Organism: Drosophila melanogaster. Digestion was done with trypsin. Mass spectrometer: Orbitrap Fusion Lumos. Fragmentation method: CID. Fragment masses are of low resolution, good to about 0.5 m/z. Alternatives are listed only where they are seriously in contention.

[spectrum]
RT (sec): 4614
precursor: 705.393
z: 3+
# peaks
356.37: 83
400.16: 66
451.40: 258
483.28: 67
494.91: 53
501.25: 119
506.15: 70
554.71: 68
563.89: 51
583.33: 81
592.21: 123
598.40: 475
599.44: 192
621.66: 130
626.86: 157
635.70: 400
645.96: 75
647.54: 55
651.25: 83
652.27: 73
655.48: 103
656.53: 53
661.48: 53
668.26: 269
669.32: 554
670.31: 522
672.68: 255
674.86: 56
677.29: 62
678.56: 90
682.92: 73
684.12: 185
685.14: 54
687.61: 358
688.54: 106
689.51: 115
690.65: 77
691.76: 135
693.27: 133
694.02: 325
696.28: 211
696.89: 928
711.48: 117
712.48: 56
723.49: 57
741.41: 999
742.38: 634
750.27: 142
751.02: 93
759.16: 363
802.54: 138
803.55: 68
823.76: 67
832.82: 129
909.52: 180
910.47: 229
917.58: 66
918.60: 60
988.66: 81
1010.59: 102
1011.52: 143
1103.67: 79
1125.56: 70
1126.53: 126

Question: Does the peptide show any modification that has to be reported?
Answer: Reportable modification: yes; a TMTpro tag on the N-terminus, oxidation on M13 and a TMTpro tag on K14.

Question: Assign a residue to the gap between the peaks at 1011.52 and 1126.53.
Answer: Subtraction gives 115.01, which matches the residue mass of aspartate (D) (115.03).

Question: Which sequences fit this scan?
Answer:
1) (tmtpro)-TLGLLDADGNEIM(ox)K(tmtpro) (confidence 99%)

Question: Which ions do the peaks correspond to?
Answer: 356.37: y(3)²⁺, 451.40: y(1), 494.91: b(7)²⁺, 563.89: y(7)²⁺, 598.40: y(2), 661.48: a(4), 689.51: b(4), 711.48: y(3), 712.48: y(3) iso1, 759.16: b(12)²⁺, 802.54: b(5), 803.55: b(5) iso1, 832.82: b(13)²⁺, 917.58: b(6), 988.66: b(7), 1011.52: y(6), 1103.67: b(8), 1126.53: y(7)

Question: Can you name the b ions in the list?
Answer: b4, b5, b6, b7, b8, b12 and b13.